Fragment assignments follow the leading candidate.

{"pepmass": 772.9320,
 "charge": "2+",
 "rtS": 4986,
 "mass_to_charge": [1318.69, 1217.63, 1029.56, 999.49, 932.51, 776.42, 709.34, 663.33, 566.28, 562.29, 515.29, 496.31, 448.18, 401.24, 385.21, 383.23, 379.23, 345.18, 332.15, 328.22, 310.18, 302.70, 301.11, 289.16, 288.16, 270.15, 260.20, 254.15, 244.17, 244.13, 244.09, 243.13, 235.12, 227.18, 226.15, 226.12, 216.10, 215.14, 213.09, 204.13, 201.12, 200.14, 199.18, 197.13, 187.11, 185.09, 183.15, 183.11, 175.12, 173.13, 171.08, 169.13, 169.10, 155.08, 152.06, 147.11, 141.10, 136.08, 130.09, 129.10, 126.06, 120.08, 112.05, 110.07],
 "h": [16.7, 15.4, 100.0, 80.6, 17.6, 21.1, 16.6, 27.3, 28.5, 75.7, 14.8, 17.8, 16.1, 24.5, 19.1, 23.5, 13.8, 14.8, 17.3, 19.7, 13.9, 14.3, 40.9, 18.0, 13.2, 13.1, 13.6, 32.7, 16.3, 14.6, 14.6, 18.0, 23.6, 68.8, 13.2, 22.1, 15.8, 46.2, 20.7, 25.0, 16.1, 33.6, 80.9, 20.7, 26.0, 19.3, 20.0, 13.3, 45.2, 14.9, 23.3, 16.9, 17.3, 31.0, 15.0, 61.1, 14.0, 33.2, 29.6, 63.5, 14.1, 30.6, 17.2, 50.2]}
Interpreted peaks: 147.11 [y1 +K], 562.29 [y6], 663.33 [y7 +T], 776.42 [y8 +L], 932.51 [y10 +GV], 1029.56 [y11 +P], 515.29 [y11^2+], 1217.63 [y13 +ST], 1318.69 [y14 +T], 227.18 [b2 +II], 328.22 [b3 +T], 129.10 [y1-18], 130.09 [y1-17], 199.18 [a2], 254.15 [internal PGV]
Peptide: IITSTPGVLTPSSGSK [99%]
PTMs: none
Mass error: +2.4 ppm
Matched intensity: 37%
Cleavages seen: 8 of 15
From protein: Hemicentin (him-4, G5EG33)
Position in protein: 4138-4153

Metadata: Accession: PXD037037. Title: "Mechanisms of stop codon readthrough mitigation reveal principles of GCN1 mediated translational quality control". The study covers Caenorhabditis elegans and Homo sapiens. The protease here was trypsin. Acquisition: HCD on Q Exactive HF.